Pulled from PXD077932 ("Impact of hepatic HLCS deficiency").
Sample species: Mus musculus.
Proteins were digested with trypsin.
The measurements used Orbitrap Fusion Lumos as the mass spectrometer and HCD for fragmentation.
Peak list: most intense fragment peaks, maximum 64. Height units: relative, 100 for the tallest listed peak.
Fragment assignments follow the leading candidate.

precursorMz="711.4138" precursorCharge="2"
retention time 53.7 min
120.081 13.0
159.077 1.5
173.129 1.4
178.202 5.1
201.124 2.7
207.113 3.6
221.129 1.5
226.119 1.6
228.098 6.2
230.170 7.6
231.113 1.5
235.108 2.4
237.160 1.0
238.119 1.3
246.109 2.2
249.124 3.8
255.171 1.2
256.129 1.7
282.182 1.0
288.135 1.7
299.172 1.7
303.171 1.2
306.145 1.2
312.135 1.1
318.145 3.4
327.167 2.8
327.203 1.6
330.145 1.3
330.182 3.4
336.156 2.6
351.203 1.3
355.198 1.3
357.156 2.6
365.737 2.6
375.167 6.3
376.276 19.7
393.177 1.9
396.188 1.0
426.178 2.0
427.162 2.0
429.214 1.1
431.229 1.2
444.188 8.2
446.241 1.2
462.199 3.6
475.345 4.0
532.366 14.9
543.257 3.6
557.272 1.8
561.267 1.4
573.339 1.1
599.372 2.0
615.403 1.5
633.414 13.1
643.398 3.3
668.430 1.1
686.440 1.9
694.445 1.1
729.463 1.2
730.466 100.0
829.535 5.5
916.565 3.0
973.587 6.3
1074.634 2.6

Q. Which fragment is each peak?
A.
* 376.28 = y1
* 475.35 = y2
* 532.37 = y3
* 633.41 = y4
* 730.47 = y5
* 829.54 = y6
* 916.57 = y7
* 973.59 = y8
* 1074.63 = y9
* 201.12 = b2
* 615.40 = y4-H2O
* 330.18 = b3-H2O
* 431.23 = b4-H2O
* 173.13 = a2
* 159.08 = int. TG
* 207.11 = int. SF-CO
* 221.13 = int. FT-CO
* 228.10 = int. TGS-H2O
* 231.11 = int. FT-H2O
* 235.11 = int. SF
* 238.12 = int. PTG-H2O
* 246.11 = int. TGS
* 249.12 = int. FT
* 256.13 = int. PTG
* 288.14 = int. FTG-H2O
* 306.15 = int. FTG
* 318.15 = int. SFT-H2O
* 336.16 = int. SFT
* 355.20 = int. VPTG
* 393.18 = int. SFTG
* 120.08 = F immonium
* 230.17 = whole tag

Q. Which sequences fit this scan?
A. ISFTGSVPTGVK[TMT6plex] (99%)